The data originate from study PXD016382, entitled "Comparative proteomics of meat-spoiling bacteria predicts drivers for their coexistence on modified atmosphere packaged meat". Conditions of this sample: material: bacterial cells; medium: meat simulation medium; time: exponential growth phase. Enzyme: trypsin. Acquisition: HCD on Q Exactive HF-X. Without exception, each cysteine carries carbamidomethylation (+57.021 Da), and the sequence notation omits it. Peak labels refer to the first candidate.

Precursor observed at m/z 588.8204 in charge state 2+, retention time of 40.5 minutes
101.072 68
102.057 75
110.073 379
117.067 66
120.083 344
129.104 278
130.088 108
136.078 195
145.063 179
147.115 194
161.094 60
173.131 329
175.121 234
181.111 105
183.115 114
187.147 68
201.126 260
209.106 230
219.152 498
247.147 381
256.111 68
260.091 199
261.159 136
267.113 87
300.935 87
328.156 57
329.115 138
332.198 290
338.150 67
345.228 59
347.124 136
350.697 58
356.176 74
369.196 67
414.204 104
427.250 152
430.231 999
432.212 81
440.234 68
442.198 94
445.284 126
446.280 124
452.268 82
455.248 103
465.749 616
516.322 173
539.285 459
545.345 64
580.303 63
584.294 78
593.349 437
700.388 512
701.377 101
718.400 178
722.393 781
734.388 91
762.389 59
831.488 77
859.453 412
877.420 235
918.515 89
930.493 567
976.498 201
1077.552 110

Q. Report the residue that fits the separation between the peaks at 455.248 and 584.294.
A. With a residue mass of 129.043, glutamate (E) matches the gap of 129.046.

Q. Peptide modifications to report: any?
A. No, there is none to report.

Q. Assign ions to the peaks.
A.
- 175.121: y1
- 345.228: y3
- 446.280: y4
- 593.349: y5
- 722.393: y6
- 859.453: y7
- 430.231: y7(2+)
- 930.493: y8
- 465.749: y8(2+)
- 539.285: y9(2+)
- 247.147: b2
- 455.248: b4
- 584.294: b5
- 219.152: a2
- 427.250: a4
- 580.303: precursor-NH3(2+)
- 181.111: AH-CO internal
- 209.106: AH internal
- 267.113: HE internal
- 338.150: AHE internal
- 356.176: FAH internal
- 102.057: Imm-E
- 110.073: Imm-H
- 120.083: Imm-F

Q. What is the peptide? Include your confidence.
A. VFAHEFTGIR - 99%